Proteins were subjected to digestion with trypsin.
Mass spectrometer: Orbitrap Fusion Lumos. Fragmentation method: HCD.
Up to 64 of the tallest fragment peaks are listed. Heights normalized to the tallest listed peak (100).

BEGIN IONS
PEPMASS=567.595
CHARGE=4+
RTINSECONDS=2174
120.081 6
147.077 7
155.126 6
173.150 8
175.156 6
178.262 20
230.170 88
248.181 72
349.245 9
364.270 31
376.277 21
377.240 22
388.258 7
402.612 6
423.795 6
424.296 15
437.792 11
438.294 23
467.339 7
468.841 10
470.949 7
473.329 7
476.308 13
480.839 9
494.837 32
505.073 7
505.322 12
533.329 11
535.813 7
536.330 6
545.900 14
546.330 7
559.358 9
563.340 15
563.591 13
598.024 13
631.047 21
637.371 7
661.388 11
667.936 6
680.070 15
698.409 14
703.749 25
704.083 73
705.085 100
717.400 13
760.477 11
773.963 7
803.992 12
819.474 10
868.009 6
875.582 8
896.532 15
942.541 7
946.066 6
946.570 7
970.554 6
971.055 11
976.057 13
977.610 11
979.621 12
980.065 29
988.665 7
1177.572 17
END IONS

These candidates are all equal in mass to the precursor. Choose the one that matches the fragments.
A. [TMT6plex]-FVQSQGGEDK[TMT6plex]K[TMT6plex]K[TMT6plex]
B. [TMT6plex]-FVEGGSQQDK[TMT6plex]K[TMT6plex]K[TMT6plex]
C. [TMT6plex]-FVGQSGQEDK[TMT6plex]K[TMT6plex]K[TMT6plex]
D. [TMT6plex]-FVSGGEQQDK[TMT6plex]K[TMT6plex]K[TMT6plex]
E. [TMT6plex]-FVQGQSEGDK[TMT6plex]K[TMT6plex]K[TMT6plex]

Option: C; peptide: [TMT6plex]-FVGQSGQEDK[TMT6plex]K[TMT6plex]K[TMT6plex].

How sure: 99%
Peaks accounted for: 230.170 is cleaved tag | 364.270 is y_3^3 | 377.240 is b_1 | 631.047 is y_11^3 | 376.277 is y_1 | 1177.572 is b_9 | 563.340 is precursor-NH3^4 | 896.532 is y_10^2 | 545.900 is y_3^2 | 476.308 is b_2 | 563.591 is precursor-NH3^4+i | 598.024 is y_10^3 | 803.992 is y_8^2 | 533.329 is b_3 | 760.477 is y_7^2 | 661.388 is b_4 | 349.245 is a_1 | 946.570 is y_11^2+i | 667.936 is y_5^2 | 536.330 is y_8^3 | 402.612 is y_4^3 | 120.081 is immonium F | 946.066 is y_11^2